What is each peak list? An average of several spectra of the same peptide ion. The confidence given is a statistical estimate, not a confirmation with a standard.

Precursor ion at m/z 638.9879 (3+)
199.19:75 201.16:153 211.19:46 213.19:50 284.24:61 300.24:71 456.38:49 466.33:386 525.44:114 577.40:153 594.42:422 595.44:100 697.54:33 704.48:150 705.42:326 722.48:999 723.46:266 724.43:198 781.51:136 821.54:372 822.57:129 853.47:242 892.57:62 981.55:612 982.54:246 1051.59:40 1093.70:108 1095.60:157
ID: AEIC(+57.02)HLEQLVQQFSGR (0.99)
Mods: carbamidomethylation on C4; Theoretical neutral mass: 1913.9418 Da; Explained intensity: 80%; Backbone bonds with an ion: 7 of 15; Order not shown by the fragments: A1-E2, I3-E7, F13-R16
Peak labels:
199.19 75 ?
201.16 153 b2
211.19 46 ?
213.19 50 ?
284.24 61 ?
300.24 71 ?
456.38 49 b4-H2O
466.33 386 y4
525.44 114 ?
577.40 153 y5-NH3
594.42 422 y5
595.44 100 y5 M+1
697.54 33 ?
704.48 150 y6-H2O
705.42 326 y6-NH3
722.48 999 y6
723.46 266 y6 M+1
724.43 198 ?
781.51 136 ?
821.54 372 y7
822.57 129 y7 M+1
853.47 242 b7
892.57 62 ?
981.55 612 b8
982.54 246 b8 M+1
1051.59 40 ?
1093.70 108 ?
1095.60 157 ?

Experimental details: Species of origin: Zea mays. The data were collected using HCD fragmentation. Expect fragment mass errors of up to 0.5 m/z.